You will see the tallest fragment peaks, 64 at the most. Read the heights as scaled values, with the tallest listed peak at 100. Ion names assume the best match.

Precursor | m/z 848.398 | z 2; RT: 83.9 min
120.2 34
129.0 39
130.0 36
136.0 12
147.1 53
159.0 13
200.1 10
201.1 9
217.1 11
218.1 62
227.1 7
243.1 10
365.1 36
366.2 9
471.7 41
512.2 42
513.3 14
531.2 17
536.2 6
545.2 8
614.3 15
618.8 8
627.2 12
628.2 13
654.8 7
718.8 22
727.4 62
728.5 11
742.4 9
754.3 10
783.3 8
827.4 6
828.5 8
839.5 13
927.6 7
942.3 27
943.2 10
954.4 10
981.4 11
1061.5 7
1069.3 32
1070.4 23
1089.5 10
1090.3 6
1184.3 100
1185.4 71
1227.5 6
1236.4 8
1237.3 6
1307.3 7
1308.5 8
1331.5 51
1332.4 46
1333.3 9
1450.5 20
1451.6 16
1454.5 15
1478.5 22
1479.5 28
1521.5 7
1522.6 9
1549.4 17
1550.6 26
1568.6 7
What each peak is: 147.1 -> y1+, 218.1 -> y2+, 365.1 -> y3+, 512.2 -> y4+, 627.2 -> y5+, 742.4 -> y6+, 942.3 -> y8+, 471.7 -> y8++, 1227.5 -> y10+, 614.3 -> y10++, 727.4 -> y12++, 243.1 -> b2+, 754.3 -> b6+, 954.4 -> b8+, 1069.3 -> b9+, 1184.3 -> b10+, 1331.5 -> b11+, 1478.5 -> b12+, 1549.4 -> b13+, 129.0 -> y1-H2O+, 200.1 -> y2-H2O+, 1450.5 -> a12+, 1521.5 -> a13+, 839.5 -> precursor-H2O++, 366.2 -> y3+ isotope, 513.3 -> y4+ isotope, 943.2 -> y8+ isotope, 1070.4 -> b9+ isotope, 1185.4 -> b10+ isotope, 1332.4 -> b11+ isotope
Best candidate: (ac)-AEPEERSLDDFFAK
Reliability: 0.99
Next best: none
Elemental formula: C75H110N18O27
Calculated monoisotopic mass: 1694.7788 Da
Intensity explained: 68%
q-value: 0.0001
Precursor neutral mass: 1694.781 Da

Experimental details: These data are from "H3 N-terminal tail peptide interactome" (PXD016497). The biological source of the sample is Xenopus laevis. Streptavidin beads carrying biotinylated H3.3 tail peptides incubated with interphase or mitotic egg extracts, washed, on-bead trypsin/LysC digestion, C18 StageTip desalting; RSLCnano nanoLC coupled to an Orbitrap Fusion Tribrid; Sequest HF search (Proteome Discoverer). Recorded for this sample: material: egg extract; extract: biotinylated H3.3 N-terminal tail peptide pull-down, streptavidin beads. Digestion enzyme: trypsin. Fragmentation type: HCD. Fragment masses are of low resolution, good to about 0.5 m/z.